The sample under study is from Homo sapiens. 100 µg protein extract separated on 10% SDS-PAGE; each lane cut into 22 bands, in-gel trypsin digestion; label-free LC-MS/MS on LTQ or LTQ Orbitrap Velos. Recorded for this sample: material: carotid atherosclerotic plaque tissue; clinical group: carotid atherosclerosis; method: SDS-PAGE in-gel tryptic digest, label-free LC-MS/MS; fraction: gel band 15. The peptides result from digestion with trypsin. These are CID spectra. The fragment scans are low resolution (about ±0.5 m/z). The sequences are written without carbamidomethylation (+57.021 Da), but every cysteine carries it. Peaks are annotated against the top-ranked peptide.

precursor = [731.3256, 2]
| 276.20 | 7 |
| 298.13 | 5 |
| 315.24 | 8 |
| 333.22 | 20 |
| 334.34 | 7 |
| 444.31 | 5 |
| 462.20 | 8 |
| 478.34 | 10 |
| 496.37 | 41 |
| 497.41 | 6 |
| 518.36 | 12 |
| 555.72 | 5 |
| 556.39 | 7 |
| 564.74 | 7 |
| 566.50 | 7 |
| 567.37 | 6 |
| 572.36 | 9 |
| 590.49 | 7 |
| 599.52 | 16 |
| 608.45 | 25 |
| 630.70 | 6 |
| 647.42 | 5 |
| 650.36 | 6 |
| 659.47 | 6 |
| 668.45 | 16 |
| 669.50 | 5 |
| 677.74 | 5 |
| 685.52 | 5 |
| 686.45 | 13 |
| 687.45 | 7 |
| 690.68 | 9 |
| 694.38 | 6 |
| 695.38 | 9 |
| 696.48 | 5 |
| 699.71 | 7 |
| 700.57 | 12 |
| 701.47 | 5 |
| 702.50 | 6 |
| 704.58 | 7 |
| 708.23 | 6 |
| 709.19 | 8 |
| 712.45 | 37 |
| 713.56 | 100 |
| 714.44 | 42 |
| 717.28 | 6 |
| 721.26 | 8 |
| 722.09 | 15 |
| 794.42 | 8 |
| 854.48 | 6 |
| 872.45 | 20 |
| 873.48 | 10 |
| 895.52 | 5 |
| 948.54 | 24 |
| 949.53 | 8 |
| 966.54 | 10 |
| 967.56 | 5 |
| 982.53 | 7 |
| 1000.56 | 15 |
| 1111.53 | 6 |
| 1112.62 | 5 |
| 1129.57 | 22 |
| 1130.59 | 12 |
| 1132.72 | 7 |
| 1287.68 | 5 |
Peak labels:
y2 276.20
y3-H2O 315.24
y3 333.22
b4-H2O 444.31
b4 462.20
y4-H2O 478.34
y4 496.37
y4 isotope 497.41
y5 567.37
b5-H2O 572.36
b5 590.49
y11-H2O++ 599.52
y11++ 608.45
b6 647.42
y6-H2O 650.36
y6 668.45
y6 isotope 669.50
b7 794.42
y8-H2O 854.48
y8 872.45
y8 isotope 873.48
b8 895.52
b9-H2O 948.54
b9-H2O isotope 949.53
b9 966.54
b9 isotope 967.56
y9-H2O 982.53
y9 1000.56
b10 1129.57
b10 isotope 1130.59
b12 1287.68
Candidates:
1. (+27.99)-FASQQGM(+15.99)TAYGTR (prob. 85%)
Calculated monoisotopic mass: 1460.6354 Da
Error: +0.8 ppm
Matched intensity: 47%
Backbone bonds with an ion: 10 of 12
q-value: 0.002
From protein: Calponin-1 (CNN1, P51911)
Residues the ladder does not order: F1-A2, S3-Q4